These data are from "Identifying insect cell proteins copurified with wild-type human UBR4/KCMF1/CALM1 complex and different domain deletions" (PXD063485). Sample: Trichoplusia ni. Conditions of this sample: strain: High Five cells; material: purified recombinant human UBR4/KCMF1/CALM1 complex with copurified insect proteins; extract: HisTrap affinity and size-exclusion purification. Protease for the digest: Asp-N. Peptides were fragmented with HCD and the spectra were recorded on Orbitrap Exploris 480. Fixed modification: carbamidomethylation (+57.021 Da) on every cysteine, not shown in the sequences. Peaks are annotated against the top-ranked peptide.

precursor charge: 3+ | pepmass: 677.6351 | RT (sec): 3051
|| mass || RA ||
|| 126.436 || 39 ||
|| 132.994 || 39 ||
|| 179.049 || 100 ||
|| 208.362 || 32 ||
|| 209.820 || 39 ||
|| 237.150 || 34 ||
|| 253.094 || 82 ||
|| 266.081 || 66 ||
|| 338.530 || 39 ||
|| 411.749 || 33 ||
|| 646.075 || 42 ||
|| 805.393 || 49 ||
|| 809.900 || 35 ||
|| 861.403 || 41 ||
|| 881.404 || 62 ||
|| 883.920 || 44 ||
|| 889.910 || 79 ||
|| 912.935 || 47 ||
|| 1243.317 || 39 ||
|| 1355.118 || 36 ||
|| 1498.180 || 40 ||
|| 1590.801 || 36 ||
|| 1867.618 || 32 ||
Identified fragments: y1 (179.05); b2 (253.09); y2 (266.08); y13++ (809.90); y14-NH3++ (881.40); y14++ (889.91)
First choice: DHCWELRDRAQGIQSC (0.90)
Modified residues: only the fixed ones | Precursor error: -0.6 ppm | Share of listed intensity explained: 39% | Backbone bonds with an ion: 4 of 15 | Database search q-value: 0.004 | Protein match: GATOR complex protein DEPDC5 isoform X1 (LOC113504386, A0A7E5WNV1) | Residues: 1500-1515 | Taxon: Trichoplusia ni | Observed mass: 2029.883 Da | Residues whose order the peaks leave open: D1-H2, W4-Q14